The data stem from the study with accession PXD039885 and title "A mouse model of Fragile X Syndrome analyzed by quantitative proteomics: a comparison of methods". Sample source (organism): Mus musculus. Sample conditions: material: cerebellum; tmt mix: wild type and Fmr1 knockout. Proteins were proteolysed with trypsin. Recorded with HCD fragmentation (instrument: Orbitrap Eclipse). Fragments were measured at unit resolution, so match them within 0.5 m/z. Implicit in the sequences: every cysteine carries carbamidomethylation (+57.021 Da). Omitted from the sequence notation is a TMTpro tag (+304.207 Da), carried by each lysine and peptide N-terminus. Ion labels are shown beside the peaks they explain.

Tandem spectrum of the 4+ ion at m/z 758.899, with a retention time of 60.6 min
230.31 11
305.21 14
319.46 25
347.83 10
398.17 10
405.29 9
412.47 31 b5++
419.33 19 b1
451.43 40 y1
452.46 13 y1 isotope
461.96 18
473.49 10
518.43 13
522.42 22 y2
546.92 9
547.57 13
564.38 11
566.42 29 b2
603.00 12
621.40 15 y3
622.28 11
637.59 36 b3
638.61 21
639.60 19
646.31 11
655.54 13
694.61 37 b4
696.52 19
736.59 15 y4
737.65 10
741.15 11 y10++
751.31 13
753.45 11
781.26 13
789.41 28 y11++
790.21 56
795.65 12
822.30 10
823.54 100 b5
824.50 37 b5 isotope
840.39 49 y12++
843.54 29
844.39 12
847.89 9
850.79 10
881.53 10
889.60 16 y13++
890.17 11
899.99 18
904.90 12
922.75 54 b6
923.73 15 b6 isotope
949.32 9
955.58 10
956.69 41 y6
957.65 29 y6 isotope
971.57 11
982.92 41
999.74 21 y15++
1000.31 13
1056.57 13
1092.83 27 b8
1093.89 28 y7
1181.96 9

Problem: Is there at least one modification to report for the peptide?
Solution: No, there is none to report.

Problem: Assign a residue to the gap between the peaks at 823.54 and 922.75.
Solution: The peaks are 99.21 apart, matching valine (V) with residue mass 99.07.

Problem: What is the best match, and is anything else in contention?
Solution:
1. NFAGEVLGYVTPWNSHGYDVAK (prob. 0.99)

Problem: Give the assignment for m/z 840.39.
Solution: The peak at m/z 840.39 is y12++: the last 12 residues (TPWNSHGYDVAK), charge 2+.

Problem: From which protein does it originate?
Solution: Chitinase domain-containing protein 1 (Chid1, Q922Q9), residues 76 to 97.

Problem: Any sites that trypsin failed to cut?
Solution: No site was missed.

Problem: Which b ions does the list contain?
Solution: b1, b2, b3, b4, b5, b6 and b8.